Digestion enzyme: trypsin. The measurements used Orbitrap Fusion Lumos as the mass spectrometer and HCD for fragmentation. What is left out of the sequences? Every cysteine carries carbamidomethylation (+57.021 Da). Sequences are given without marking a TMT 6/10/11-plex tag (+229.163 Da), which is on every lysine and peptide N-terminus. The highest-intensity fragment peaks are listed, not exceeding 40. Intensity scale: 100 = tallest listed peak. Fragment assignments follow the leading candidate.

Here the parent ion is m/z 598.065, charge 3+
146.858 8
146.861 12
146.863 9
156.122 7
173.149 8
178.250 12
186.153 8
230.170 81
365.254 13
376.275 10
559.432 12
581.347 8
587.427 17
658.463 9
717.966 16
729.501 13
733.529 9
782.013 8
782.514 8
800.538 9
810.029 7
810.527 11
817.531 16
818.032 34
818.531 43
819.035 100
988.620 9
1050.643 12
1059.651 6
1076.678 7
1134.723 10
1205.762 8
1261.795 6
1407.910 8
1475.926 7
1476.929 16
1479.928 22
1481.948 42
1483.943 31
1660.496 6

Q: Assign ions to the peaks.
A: 376.275 y1, 733.529 y2, 1134.723 y7, 1205.762 y8, 587.427 b1, 658.463 b2, 729.501 b3, 365.254 b3^2, 800.538 b4, 988.620 b6, 1059.651 b7, 559.432 a1, 230.170 intact tag

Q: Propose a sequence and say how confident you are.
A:
1. KAAATSAKK 99%

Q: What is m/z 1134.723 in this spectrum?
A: The ion observed at m/z 1134.723 is y7. It represents the last 7 residues (AATSAKK), charge 1+.

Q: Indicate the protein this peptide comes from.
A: Nucleolin (NCL, P19338, Homo sapiens), residues 55 to 63.